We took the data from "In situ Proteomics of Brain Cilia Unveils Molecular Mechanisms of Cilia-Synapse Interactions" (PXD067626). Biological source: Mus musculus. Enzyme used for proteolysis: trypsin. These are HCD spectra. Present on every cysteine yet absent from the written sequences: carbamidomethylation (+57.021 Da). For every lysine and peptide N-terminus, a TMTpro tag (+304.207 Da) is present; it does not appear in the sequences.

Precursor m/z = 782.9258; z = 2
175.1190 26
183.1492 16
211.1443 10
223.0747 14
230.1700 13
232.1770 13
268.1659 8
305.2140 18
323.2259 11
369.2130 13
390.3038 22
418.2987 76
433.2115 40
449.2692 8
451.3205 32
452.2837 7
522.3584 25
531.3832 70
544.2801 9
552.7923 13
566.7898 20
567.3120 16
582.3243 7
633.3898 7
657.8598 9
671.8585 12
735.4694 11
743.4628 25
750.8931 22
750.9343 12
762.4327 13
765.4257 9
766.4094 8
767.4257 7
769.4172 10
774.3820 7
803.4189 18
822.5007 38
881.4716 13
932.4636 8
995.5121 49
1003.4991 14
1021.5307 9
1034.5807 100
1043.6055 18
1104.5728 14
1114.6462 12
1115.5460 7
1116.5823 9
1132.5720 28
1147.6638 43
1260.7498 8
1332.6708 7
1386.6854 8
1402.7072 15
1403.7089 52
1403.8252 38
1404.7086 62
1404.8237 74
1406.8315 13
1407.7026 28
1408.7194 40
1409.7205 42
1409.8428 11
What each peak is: 175.1190 y_1 +R; 803.4189 y_8; 932.4636 y_9 +E; 1003.4991 y_10 +A; 1116.5823 y_11 +L; 449.2692 b_2 +GS; 633.3898 b_4 +LA; 762.4327 b_5 +E; 1021.5307 b_8 +MAG; 305.2140 intact tag
Candidate: GSLAEMAGLQAGR - probable
Calculated mass: 1563.8364 Da | Precursor error: +0.4 ppm | Share of listed intensity explained: 9% | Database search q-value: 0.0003
Apparently also in the isolation window: ILPDSGGVAK [z=2] - 451.3205 y_1; 522.3584 y_2; 531.3832 b_2; 735.4694 y_5; 743.4628 b_4; 822.5007 y_6; 1034.5807 y_8; 1043.6055 b_8; 1114.6462 b_9; 1147.6638 y_9